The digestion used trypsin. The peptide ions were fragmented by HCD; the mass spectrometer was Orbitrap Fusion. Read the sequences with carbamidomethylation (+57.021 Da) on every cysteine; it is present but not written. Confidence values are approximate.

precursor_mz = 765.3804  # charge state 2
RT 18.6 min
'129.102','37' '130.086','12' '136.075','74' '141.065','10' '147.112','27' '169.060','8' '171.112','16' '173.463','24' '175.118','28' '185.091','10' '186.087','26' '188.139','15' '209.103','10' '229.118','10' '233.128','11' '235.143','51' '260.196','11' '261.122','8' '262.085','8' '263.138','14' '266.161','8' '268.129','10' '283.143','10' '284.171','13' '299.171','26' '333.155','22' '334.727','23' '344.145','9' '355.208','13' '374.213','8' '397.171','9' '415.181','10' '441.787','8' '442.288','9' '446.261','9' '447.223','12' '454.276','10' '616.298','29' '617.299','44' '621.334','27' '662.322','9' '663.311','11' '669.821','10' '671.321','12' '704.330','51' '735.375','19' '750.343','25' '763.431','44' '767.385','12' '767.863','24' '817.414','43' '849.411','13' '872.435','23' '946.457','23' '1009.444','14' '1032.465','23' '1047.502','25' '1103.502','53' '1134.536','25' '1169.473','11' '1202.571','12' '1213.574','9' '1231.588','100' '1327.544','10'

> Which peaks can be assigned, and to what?
| m/z | ion |
|---|---|
| 1231.588 | y12 |
| 704.330 | y7 |
| 617.299 | y6 |
| 817.414 | y8 |
| 616.298 | y12²⁺ |
| 175.118 | y1 |
| 299.171 | b3 |
| 1134.536 | y11 |
| 1047.502 | y10 |
| 946.457 | y9 |
| 171.112 | b2 |
| 671.321 | y13-H2O²⁺ |
| 415.181 | internal PSTE |
| 1213.574 | y12-H2O |
| 374.213 | y3 |

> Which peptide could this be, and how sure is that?
LGQPSTELSGGEAQR, 0.99

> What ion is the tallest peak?
The ion observed at m/z 1231.588 is y12. It represents the last 12 residues (PSTELSGGEAQR), charge 1+.

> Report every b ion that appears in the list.
b2 and b3.